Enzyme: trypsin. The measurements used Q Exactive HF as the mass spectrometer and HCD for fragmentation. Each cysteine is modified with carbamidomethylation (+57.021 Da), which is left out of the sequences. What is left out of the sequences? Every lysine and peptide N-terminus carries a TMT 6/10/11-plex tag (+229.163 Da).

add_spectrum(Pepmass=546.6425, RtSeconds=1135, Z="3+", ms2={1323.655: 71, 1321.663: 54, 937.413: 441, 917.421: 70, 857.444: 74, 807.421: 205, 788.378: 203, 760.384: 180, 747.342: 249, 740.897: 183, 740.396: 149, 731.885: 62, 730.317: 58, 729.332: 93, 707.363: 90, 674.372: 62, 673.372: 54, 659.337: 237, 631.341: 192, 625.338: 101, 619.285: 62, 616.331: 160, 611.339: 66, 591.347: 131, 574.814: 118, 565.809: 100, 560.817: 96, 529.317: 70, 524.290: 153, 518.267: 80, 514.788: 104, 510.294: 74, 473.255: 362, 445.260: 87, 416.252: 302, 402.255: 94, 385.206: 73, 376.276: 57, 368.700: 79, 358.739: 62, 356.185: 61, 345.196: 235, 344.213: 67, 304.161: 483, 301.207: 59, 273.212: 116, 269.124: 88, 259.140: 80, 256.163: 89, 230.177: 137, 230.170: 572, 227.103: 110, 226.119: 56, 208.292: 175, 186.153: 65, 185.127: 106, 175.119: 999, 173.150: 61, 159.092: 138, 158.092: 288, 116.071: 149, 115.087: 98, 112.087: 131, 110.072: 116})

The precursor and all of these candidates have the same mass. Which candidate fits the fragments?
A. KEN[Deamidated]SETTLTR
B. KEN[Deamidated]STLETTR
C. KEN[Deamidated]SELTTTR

KEN[Deamidated]SETTLTR, candidate A. Totals of matched b and y ions: 8 for A, 5 for B and 6 for C.

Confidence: 0.99
What each peak is: 112.087 = imm R-NH3 | 158.092 = y(1)-NH3 | 175.119 = y(1) | 230.170 = intact tag | 259.140 = y(2)-NH3 | 358.739 = b(2)++ | 416.252 = b(3)++ | 524.290 = b(5)++ | 565.809 = b(6)-H2O++ | 574.814 = b(6)++ | 591.347 = y(5) | 616.331 = b(7)-H2O++ | 625.338 = b(7)++ | 673.372 = b(8)-NH3++ | 807.421 = y(7)